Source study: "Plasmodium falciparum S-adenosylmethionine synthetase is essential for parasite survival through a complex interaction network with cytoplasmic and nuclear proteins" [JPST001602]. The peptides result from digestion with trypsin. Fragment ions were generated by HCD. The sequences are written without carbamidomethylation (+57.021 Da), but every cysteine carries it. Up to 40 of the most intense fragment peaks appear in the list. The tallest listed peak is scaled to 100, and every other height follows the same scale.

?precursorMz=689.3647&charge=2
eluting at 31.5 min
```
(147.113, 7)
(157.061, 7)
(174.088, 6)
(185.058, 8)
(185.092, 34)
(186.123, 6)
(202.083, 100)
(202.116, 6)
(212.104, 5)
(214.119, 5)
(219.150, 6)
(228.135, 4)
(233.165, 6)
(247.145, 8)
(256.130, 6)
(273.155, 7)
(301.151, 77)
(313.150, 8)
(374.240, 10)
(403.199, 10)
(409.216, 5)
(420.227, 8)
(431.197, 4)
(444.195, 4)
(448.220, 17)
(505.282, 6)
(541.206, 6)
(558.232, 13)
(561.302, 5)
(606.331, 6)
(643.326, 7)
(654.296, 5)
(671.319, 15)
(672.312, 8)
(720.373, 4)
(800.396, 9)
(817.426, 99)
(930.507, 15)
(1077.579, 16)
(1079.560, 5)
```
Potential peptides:
1. SNVFIPNTMNIK, 99%
Elemental formula: C61H100N16O18S; Calculated mass: 1376.7122 Da; Intensity explained: 83%; Cleavages seen: 9 of 11; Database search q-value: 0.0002; Order not fixed by the main ion series: S1-N2, N10-I11
Assignments: {"y1": 147.11, "a2": 174.09, "b2-NH3": 185.06, "int NV-CO": 186.12, "b2": 202.08, "int PN": 212.10, "int NV": 214.12, "int VF-CO": 219.15, "int NI": 228.14, "int VF": 247.15, "a3": 273.16, "b3": 301.15, "int PNT": 313.15, "y3": 374.24, "y7²⁺": 409.22, "a4": 420.23, "b4-NH3": 431.20, "int PNTM": 444.20, "b4": 448.22, "y4": 505.28, "int PNTMN": 558.23, "b5": 561.30, "y5": 606.33, "int PNTMNI": 671.32, "y6": 720.37, "y7-NH3": 800.40, "y7": 817.43, "y8": 930.51, "y9": 1077.58}